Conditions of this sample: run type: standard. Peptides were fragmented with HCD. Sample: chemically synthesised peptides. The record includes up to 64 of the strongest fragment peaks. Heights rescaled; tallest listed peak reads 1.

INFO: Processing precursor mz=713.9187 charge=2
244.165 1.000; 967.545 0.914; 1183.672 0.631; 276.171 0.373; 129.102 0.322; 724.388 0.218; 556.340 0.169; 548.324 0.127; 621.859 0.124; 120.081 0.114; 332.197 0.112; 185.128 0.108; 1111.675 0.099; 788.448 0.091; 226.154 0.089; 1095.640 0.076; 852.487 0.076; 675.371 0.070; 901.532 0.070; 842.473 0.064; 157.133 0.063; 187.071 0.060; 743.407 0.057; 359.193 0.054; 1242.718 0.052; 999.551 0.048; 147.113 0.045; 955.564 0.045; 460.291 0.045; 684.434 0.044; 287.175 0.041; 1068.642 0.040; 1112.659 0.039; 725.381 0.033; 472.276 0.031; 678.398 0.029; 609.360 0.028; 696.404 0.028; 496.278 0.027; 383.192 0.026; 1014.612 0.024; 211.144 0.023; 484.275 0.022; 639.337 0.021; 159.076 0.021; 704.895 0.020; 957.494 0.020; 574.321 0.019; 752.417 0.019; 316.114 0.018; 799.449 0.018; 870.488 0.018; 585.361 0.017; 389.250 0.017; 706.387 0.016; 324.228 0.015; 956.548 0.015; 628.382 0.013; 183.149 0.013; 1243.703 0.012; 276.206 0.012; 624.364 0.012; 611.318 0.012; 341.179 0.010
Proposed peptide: ALFKPADVILDPK
ID confidence: 0.99
Mods: none
Molecular formula: C68H111N15O18
Calculated monoisotopic mass: 1425.8232 Da
Error: -0.2 ppm
Share of listed intensity explained: 80%
Bond coverage: 12 of 12
Fragment matches: F immonium at 120.081, y(1)-H2O at 129.102, y(1) at 147.113, a(2) at 157.133, internal-AD-CO at 159.076, b(2) at 185.128, internal-AD at 187.071, y(2)-H2O at 226.154, y(2) at 244.165, internal-FK at 276.171, b(3) at 332.197, y(3)-H2O at 341.179, y(3) at 359.193, internal-PADV at 383.192, b(4) at 460.291, y(4) at 472.276, y(9)^2 at 484.275, internal-PADVI at 496.278, y(10)^2 at 548.324, y(5) at 585.361, internal-PADVIL at 609.360, y(11)^2 at 621.859, b(6) at 628.382, y(12)^2 at 678.398, y(6) at 684.434, b(7) at 743.407, y(7) at 799.449, b(8) at 842.473, y(8)-H2O at 852.487, y(8) at 870.488, b(9) at 955.564, y(9) at 967.545, b(10) at 1068.642, y(10) at 1095.640, b(11) at 1183.672, y(11) at 1242.718